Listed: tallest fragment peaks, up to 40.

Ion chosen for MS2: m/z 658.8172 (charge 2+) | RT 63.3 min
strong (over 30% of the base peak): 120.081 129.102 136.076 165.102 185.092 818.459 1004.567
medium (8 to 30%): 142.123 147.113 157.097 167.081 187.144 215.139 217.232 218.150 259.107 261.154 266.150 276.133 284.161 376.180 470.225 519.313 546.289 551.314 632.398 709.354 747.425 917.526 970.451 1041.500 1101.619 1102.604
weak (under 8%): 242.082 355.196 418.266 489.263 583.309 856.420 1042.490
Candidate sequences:
- FQANFYGLDNK, 99%
Molecular formula: C61H85N15O18; Calculated mass: 1315.6197 Da; Precursor error: +0.1 ppm; Backbone bonds with an ion: 9 of 10; Taxon: Streptococcus mutans; Residues whose order the peaks leave open: F1-Q2
Fragment matches:
ion	m/z
imm. F	120.081
y1-H2O+	129.102
imm. Y	136.076
y1+	147.113
b2-NH3+	259.107
y2+	261.154
b2+	276.133
y3+	376.180
y4+	489.263
y5+	546.289
y6+	709.354
y7+	856.420
y8+	970.451
y9+	1041.500
Apparently also in the isolation window: LTPSVADITTVAK (2+, m/z 658.38): b2+ 215.139, y2+ 218.150, y4+ 418.266, y5+ 519.313, y6+ 632.398, y7+ 747.425, y8+ 818.459, y9+ 917.526, y11+ 1101.619

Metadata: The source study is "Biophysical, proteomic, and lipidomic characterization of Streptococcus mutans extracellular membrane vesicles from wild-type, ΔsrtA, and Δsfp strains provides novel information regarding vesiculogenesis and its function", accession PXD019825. The sample was prepared from Streptococcus mutans serotype C. Recorded for this sample: material: cytoplasmic membrane; medium: Terleckyj defined medium; genotype: sfp deletion. Digestion enzyme: trypsin. These spectra were measured on Q Exactive HF.